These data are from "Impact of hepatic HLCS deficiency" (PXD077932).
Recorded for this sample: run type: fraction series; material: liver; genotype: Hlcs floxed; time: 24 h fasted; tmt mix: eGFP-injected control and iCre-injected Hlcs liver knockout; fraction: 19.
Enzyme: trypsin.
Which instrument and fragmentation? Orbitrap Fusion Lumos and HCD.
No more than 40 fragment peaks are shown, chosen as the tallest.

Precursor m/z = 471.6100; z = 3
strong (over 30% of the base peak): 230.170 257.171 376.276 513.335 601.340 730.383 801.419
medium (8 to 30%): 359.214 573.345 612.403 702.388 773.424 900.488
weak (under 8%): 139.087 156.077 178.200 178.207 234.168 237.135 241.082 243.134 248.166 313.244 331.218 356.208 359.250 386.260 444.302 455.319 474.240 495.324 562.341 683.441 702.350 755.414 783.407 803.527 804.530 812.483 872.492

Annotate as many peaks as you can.
376.28 y1 +K[+229.1629], 513.34 y2 +H, 257.17 y2^2, 612.40 y3 +V, 683.44 y4 +A, 812.48 y5 +E, 359.21 b1 +[+229.1629]-E, 601.34 b3 +LE, 730.38 b4 +E, 801.42 b5 +A, 900.49 b6 +V, 359.25 y1-NH3, 495.32 y2-H2O, 783.41 b5-H2O, 331.22 a1, 444.30 a2, 573.35 a3, 702.39 a4, 773.42 a5, 872.49 a6, 237.14 VH internal, 243.13 LE internal, 230.17 whole tag

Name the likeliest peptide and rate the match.
[+229.1629]-ELEEAVHK[+229.1629] [99%]

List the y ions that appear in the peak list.
y1, y2, y3, y4 and y5.